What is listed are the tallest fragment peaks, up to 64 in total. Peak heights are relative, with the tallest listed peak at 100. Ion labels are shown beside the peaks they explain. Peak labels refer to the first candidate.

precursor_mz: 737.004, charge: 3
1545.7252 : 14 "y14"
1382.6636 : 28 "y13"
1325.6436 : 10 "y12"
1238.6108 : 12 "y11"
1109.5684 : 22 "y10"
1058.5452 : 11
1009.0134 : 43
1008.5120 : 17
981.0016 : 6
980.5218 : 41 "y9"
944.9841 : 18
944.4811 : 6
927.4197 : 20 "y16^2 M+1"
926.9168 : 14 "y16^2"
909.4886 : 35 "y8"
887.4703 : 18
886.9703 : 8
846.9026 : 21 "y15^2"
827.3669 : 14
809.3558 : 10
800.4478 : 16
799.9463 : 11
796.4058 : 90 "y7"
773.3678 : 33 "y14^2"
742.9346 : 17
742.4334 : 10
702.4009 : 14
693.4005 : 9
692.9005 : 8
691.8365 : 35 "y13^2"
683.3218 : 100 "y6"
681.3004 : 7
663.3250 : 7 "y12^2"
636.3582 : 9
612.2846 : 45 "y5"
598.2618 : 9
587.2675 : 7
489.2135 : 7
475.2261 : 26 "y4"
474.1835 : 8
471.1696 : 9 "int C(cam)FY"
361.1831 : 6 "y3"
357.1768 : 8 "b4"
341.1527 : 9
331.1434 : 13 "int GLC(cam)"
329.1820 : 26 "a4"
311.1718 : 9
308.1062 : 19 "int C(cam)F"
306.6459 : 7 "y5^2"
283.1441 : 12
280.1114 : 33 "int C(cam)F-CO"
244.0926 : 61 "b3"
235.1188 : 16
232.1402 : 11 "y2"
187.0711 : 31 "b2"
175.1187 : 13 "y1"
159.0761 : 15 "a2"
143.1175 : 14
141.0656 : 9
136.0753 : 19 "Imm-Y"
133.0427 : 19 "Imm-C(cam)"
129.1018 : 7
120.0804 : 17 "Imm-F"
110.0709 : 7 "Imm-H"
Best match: GEGLC(cam)FYGSEEAIIAHNEGR - 99%
PTMs: carbamidomethylation on C5 | Chemical formula: C94H141N27O33S | Theoretical neutral mass: 2207.9906 Da | Intensity explained: 71% | Bonds covered: 18 of 19 | Protein: DNA-directed RNA polymerase subunit beta' (rpoC, A0A2G9IHY2) | Protein positions: 545-564 | Species: Prevotella intermedia | Precursor neutral mass: 2207.990 Da | Stretches of unproven order: G1-E2

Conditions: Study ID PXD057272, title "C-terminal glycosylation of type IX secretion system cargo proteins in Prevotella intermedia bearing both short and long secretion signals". Organism of origin: Prevotella intermedia ATCC 25611 = DSM 20706. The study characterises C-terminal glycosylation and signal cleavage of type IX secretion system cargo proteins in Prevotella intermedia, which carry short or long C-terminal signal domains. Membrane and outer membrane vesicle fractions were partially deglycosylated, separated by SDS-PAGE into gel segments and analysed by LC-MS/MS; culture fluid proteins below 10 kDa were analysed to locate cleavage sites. Experimental condition: strain: ATCC 25611; medium: brain-heart infusion and tryptic soy broth with hemin, vitamin K and cysteine; time: 24 h growth. Proteolysis: trypsin. The measurements were made on Orbitrap Fusion Lumos.